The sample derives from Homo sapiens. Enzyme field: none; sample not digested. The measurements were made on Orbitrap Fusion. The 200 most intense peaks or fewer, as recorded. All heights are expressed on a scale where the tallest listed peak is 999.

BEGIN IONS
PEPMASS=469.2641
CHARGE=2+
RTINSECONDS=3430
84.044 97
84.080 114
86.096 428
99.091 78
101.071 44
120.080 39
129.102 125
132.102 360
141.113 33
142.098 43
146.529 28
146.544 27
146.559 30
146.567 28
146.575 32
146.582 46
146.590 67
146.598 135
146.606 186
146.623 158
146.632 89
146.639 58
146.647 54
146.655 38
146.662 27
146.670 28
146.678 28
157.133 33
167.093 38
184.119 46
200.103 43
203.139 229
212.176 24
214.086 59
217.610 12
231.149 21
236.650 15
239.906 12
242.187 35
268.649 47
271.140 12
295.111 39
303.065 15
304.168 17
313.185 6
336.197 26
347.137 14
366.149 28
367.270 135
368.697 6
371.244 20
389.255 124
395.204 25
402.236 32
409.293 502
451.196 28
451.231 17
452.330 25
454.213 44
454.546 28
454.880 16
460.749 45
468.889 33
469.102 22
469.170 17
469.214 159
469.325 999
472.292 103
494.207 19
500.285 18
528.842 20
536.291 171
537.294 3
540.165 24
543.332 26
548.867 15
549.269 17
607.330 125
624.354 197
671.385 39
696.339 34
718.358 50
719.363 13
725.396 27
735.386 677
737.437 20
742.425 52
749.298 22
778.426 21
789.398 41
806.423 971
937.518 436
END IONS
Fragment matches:
  132.10 y1
  203.14 y2
  402.24 y4
  549.27 y5
  696.34 y6
  242.19 b2
  389.26 b3
  536.29 b4
  268.65 b4^2+
  607.33 b5
  304.17 b5^2+
  735.39 b6
  806.42 b7
  313.19 y3-H2O
  371.24 b3-H2O
  472.29 b4-CH4SO
  543.33 b5-CH4SO
  671.39 b6-CH4SO
  718.36 b6-NH3
  742.43 b7-CH4SO
  789.40 b7-NH3
  395.20 b7-NH3^2+
  778.43 a7
  460.75 prec-NH3^2+
  937.52 prec
  200.10 int. AQ
  271.14 int. AQA
  295.11 int. FM(ox)
  347.14 int. M(ox)AQ
  366.15 int. FM(ox)A
  494.21 int. FM(ox)AQ
  84.04 immonium Q-NH3
  84.08 immonium K-NH3
  86.10 immonium L/I
  101.07 immonium Q
  120.08 immonium F
  537.29 b4 iso1
  719.36 b6-NH3 iso1
Proposed sequence: KLFM(ox)AQAL
Confidence: 99%
Molecular formula: C43H72N10O11S; Calculated monoisotopic mass: 936.5103 Da; Matched intensity: 53%; Cleavages seen: 6 of 7; From protein: Eukaryotic translation initiation factor 3 subunit H (EIF3H, O15372); Position in protein: 340-347; Order not fixed by the main ion series: K1-L2